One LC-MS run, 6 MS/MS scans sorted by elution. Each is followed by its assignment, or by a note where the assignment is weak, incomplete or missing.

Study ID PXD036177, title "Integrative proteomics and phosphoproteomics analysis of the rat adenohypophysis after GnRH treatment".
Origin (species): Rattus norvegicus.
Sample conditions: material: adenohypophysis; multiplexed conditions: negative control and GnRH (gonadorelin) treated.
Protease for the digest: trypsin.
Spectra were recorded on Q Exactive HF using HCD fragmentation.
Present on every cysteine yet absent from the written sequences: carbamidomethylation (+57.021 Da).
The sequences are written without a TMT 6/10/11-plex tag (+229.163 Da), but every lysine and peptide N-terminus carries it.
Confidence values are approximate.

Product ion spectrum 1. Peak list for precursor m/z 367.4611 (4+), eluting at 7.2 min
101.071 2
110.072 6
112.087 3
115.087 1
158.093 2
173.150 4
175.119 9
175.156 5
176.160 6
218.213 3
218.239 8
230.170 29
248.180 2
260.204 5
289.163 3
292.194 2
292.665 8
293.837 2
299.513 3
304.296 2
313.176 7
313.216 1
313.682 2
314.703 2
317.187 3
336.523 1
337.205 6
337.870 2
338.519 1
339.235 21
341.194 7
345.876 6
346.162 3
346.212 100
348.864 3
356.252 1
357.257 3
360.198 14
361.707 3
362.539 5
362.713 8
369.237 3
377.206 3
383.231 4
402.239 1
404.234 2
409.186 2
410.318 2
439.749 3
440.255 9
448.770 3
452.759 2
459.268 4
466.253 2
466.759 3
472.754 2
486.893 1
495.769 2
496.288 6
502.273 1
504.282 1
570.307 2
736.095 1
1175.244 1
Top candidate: RIEHNQVANR isolated at M+1 (confident, 99%)
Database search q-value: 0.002
From protein: Thymopoietin, isoform CRA_c (Tmpo, A6IFV7)
Fragment ions:
101.071 2 immonium Q
110.072 6 immonium H
112.087 3 immonium R-NH3
115.087 1 n/a
158.093 2 y1-NH3
173.150 4 n/a
175.119 9 y1
175.156 5 n/a
176.160 6 n/a
218.213 3 n/a
218.239 8 n/a
230.170 29 cleaved tag
248.180 2 n/a
260.204 5 n/a
289.163 3 y2
292.194 2 n/a
292.665 8 n/a
293.837 2 b5(3+)
299.513 3 n/a
304.296 2 n/a
313.176 7 n/a
313.216 1 n/a
313.682 2 n/a
314.703 2 b3(2+)
317.187 3 n/a
336.523 1 b6(3+)
337.205 6 n/a
337.870 2 n/a
338.519 1 n/a
339.235 21 n/a
341.194 7 n/a
345.876 6 n/a
346.162 3 n/a
346.212 100 n/a
348.864 3 n/a
356.252 1 n/a
357.257 3 n/a
360.198 14 y3
361.707 3 n/a
362.539 5 n/a
362.713 8 precursor-H2O(4+)
369.237 3 n/a
377.206 3 n/a
383.231 4 b4(2+)
402.239 1 n/a
404.234 2 n/a
409.186 2 n/a
410.318 2 n/a
439.749 3 n/a
440.255 9 b5(2+)
448.770 3 n/a
452.759 2 n/a
459.268 4 y4
466.253 2 n/a
466.759 3 n/a
472.754 2 n/a
486.893 1 n/a
495.769 2 b6-NH3(2+)
496.288 6 n/a
502.273 1 n/a
504.282 1 b6(2+)
570.307 2 y5-NH3
736.095 1 n/a
1175.244 1 n/a

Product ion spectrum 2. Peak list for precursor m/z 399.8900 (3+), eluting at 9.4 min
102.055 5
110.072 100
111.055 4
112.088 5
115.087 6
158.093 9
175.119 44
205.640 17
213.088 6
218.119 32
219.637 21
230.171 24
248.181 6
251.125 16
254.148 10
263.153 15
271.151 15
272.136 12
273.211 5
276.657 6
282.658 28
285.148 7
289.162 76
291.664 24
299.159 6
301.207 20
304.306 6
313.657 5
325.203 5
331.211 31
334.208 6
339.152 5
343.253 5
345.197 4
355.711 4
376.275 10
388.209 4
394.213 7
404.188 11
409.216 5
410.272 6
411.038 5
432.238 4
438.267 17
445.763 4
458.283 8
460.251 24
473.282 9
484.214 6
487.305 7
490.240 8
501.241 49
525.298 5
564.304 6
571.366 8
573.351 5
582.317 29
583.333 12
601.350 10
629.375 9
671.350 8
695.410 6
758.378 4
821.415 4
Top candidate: AHSGLPDNR isolated at M+2 (fairly confident, 90%)
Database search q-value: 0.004
Fragment ions:
102.055 5 n/a
110.072 100 immonium H
111.055 4 n/a
112.088 5 immonium R-NH3
115.087 6 n/a
158.093 9 y1-NH3
175.119 44 y1
205.640 17 n/a
213.088 6 internal PD
218.119 32 n/a
219.637 21 b2(2+)
230.171 24 cleaved tag
248.181 6 n/a
251.125 16 y4(2+)
254.148 10 b3-H2O(2+)
263.153 15 b3(2+)
271.151 15 y2-H2O
272.136 12 y2-NH3
273.211 5 a1
276.657 6 n/a
282.658 28 b4-H2O(2+)
285.148 7 n/a
289.162 76 y2
291.664 24 b4(2+)
299.159 6 n/a
301.207 20 b1
304.306 6 n/a
313.657 5 n/a
325.203 5 n/a
331.211 31 n/a
334.208 6 n/a
339.152 5 n/a
343.253 5 n/a
345.197 4 n/a
355.711 4 n/a
376.275 10 n/a
388.209 4 n/a
394.213 7 n/a
404.188 11 y3
409.216 5 n/a
410.272 6 a2
411.038 5 n/a
432.238 4 n/a
438.267 17 b2
445.763 4 n/a
458.283 8 n/a
460.251 24 n/a
473.282 9 n/a
484.214 6 y4-NH3
487.305 7 n/a
490.240 8 n/a
501.241 49 y4
525.298 5 b3
564.304 6 b4-H2O
571.366 8 n/a
573.351 5 n/a
582.317 29 b4
583.333 12 n/a
601.350 10 n/a
629.375 9 n/a
671.350 8 y6
695.410 6 b5
758.378 4 y7
821.415 4 n/a

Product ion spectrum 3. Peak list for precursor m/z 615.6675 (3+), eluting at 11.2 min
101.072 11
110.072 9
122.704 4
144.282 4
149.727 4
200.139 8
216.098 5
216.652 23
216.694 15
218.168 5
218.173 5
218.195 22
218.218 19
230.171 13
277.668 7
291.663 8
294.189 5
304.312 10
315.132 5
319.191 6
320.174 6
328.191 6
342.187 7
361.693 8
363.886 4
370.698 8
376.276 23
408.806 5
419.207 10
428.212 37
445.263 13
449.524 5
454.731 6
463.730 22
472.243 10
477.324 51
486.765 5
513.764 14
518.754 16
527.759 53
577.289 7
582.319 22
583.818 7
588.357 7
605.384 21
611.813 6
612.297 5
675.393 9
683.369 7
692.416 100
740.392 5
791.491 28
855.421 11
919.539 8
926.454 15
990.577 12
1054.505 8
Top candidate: SQHTGN(+0.98)AQVSQTK (confident, 99%)
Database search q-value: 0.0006
From protein: ATP-dependent RNA helicase DDX1 (Ddx1, Q641Y8)
Fragment ions:
101.072 11 immonium Q
110.072 9 immonium H
122.704 4 n/a
144.282 4 n/a
149.727 4 n/a
200.139 8 n/a
216.098 5 internal SQ
216.652 23 n/a
216.694 15 n/a
218.168 5 n/a
218.173 5 n/a
218.195 22 n/a
218.218 19 n/a
230.171 13 cleaved tag
277.668 7 n/a
291.663 8 b3(2+)
294.189 5 y3-H2O(2+)
304.312 10 n/a
315.132 5 internal N(+0.98)AQ
319.191 6 n/a
320.174 6 n/a
328.191 6 n/a
342.187 7 b4(2+)
361.693 8 b5-H2O(2+)
363.886 4 n/a
370.698 8 b5(2+)
376.276 23 y1
408.806 5 n/a
419.207 10 b6-H2O(2+)
428.212 37 b6(2+)
445.263 13 b2
449.524 5 n/a
454.731 6 b7-H2O(2+)
463.730 22 b7(2+)
472.243 10 n/a
477.324 51 y2
486.765 5 n/a
513.764 14 n/a
518.754 16 b8-H2O(2+)
527.759 53 b8(2+)
577.289 7 b9(2+)
582.319 22 b3
583.818 7 n/a
588.357 7 y3-NH3
605.384 21 y3
611.813 6 b10-H2O(2+)
612.297 5 b10-NH3(2+)
675.393 9 y4-NH3
683.369 7 b4
692.416 100 y4
740.392 5 b5
791.491 28 y5
855.421 11 b6
919.539 8 y6
926.454 15 b7
990.577 12 y7
1054.505 8 b8

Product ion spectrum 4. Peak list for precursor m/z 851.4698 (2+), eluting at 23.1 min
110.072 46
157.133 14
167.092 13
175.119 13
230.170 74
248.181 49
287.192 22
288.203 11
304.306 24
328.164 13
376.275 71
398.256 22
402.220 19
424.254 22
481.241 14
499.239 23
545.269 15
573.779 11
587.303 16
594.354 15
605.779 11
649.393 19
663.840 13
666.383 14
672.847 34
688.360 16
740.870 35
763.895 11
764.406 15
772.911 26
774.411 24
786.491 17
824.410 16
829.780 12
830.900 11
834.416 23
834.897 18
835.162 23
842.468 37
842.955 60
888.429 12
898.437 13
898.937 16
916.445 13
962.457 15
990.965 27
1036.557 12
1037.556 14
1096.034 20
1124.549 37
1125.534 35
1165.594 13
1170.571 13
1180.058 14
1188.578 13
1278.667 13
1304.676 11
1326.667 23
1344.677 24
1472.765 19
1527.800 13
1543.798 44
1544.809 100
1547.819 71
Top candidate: GHLENNPALEK and a sodium ion in place of a proton (+21.982 Da), position not fixed by the fragments (fairly confident, 90%)
From protein: Large ribosomal subunit protein uL10 (Rplp0, P19945)
Fragment ions:
110.072 46 immonium H
157.133 14 n/a
167.092 13 n/a
175.119 13 n/a
230.170 74 cleaved tag
248.181 49 n/a
287.192 22 b1
288.203 11 n/a
304.306 24 n/a
328.164 13 n/a
376.275 71 y1
398.256 22 n/a
402.220 19 n/a
424.254 22 b2
481.241 14 n/a
499.239 23 n/a
545.269 15 n/a
573.779 11 n/a
587.303 16 n/a
594.354 15 n/a
605.779 11 n/a
649.393 19 n/a
663.840 13 b10(2+)
666.383 14 n/a
672.847 34 n/a
688.360 16 b4
740.870 35 n/a
763.895 11 n/a
764.406 15 n/a
772.911 26 n/a
774.411 24 n/a
786.491 17 y5
824.410 16 n/a
829.780 12 n/a
830.900 11 n/a
834.416 23 n/a
834.897 18 n/a
835.162 23 n/a
842.468 37 precursor-H2O(2+)
842.955 60 precursor-NH3(2+)
888.429 12 n/a
898.437 13 b6-H2O
898.937 16 n/a
916.445 13 b6
962.457 15 n/a
990.965 27 n/a
1036.557 12 n/a
1037.556 14 n/a
1096.034 20 n/a
1124.549 37 n/a
1125.534 35 n/a
1165.594 13 y8
1170.571 13 n/a
1180.058 14 n/a
1188.578 13 n/a
1278.667 13 y9
1304.676 11 n/a
1326.667 23 b10
1344.677 24 n/a
1472.765 19 n/a
1527.800 13 n/a
1543.798 44 n/a
1544.809 100 n/a
1547.819 71 n/a

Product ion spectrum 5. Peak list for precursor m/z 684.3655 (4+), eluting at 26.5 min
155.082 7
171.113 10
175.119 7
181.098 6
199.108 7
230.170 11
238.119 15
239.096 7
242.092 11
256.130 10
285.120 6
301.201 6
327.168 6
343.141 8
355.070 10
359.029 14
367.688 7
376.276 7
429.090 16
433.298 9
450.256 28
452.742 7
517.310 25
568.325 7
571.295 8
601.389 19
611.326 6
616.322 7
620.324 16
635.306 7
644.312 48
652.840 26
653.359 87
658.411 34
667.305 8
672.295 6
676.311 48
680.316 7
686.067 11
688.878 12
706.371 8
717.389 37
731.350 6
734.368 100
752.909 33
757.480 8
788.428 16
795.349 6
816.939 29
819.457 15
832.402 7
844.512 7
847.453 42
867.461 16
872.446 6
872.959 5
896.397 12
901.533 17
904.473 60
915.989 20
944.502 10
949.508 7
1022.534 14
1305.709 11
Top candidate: GYP(+15.99)GNIGPTGAAGAP(+15.99)GPHGSVGPAGK (leaning, 70%); or something unlisted (doubtful, 30%)
Fragment ions:
155.082 7 internal GP
171.113 10 internal IG
175.119 7 n/a
181.098 6 internal PT-H2O
199.108 7 internal PT
230.170 11 cleaved tag
238.119 15 internal GPT-H2O
239.096 7 n/a
242.092 11 n/a
256.130 10 internal GPT
285.120 6 internal P(+15.99)GN
301.201 6 y4(2+)
327.168 6 internal PTGA
343.141 8 n/a
355.070 10 n/a
359.029 14 n/a
367.688 7 n/a
376.276 7 y1
429.090 16 n/a
433.298 9 y2
450.256 28 b2
452.742 7 n/a
517.310 25 n/a
568.325 7 y10(2+)
571.295 8 n/a
601.389 19 y4
611.326 6 n/a
616.322 7 n/a
620.324 16 b4
635.306 7 n/a
644.312 48 n/a
652.840 26 n/a
653.359 87 y12(2+)
658.411 34 y5
667.305 8 n/a
672.295 6 n/a
676.311 48 n/a
680.316 7 n/a
686.067 11 n/a
688.878 12 y13(2+)
706.371 8 a5
717.389 37 y14(2+)
731.350 6 n/a
734.368 100 b5
752.909 33 y15(2+)
757.480 8 y6
788.428 16 y16(2+)
795.349 6 n/a
816.939 29 y17(2+)
819.457 15 a6
832.402 7 n/a
844.512 7 y7
847.453 42 b6
867.461 16 y18(2+)
872.446 6 n/a
872.959 5 n/a
896.397 12 n/a
901.533 17 y8
904.473 60 b7
915.989 20 y19(2+)
944.502 10 y20(2+)
949.508 7 n/a
1022.534 14 n/a
1305.709 11 y12

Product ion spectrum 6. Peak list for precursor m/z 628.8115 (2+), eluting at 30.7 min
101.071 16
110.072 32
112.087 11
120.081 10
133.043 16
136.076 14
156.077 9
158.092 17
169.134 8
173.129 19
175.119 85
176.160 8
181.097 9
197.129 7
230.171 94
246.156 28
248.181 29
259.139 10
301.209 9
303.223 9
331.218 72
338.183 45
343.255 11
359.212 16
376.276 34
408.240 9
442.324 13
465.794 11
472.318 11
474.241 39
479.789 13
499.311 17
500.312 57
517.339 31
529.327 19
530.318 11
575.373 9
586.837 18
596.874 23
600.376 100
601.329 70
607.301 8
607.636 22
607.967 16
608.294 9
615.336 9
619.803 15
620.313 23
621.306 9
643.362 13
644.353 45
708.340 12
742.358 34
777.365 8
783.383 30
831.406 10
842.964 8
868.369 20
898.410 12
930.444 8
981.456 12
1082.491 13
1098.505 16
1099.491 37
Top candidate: EN(+0.98)FSCLTR (confident, 99%)
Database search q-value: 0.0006
From protein: Malate dehydrogenase, cytoplasmic (Mdh1, O88989)
Fragment ions:
101.071 16 n/a
110.072 32 n/a
112.087 11 immonium R-NH3
120.081 10 immonium F
133.043 16 immonium C(cam)
136.076 14 n/a
156.077 9 n/a
158.092 17 y1-NH3
169.134 8 n/a
173.129 19 n/a
175.119 85 y1
176.160 8 n/a
181.097 9 n/a
197.129 7 n/a
230.171 94 cleaved tag
246.156 28 n/a
248.181 29 n/a
259.139 10 y2-NH3
301.209 9 n/a
303.223 9 n/a
331.218 72 a1
338.183 45 n/a
343.255 11 n/a
359.212 16 b1
376.276 34 n/a
408.240 9 n/a
442.324 13 n/a
465.794 11 n/a
472.318 11 n/a
474.241 39 b2
479.789 13 n/a
499.311 17 n/a
500.312 57 n/a
517.339 31 n/a
529.327 19 n/a
530.318 11 n/a
575.373 9 n/a
586.837 18 n/a
596.874 23 n/a
600.376 100 n/a
601.329 70 n/a
607.301 8 n/a
607.636 22 n/a
607.967 16 n/a
608.294 9 n/a
615.336 9 n/a
619.803 15 precursor-H2O(2+)
620.313 23 n/a
621.306 9 b3
643.362 13 n/a
644.353 45 n/a
708.340 12 b4
742.358 34 n/a
777.365 8 n/a
783.383 30 y6
831.406 10 n/a
842.964 8 n/a
868.369 20 b5
898.410 12 y7
930.444 8 n/a
981.456 12 b6
1082.491 13 n/a
1098.505 16 n/a
1099.491 37 n/a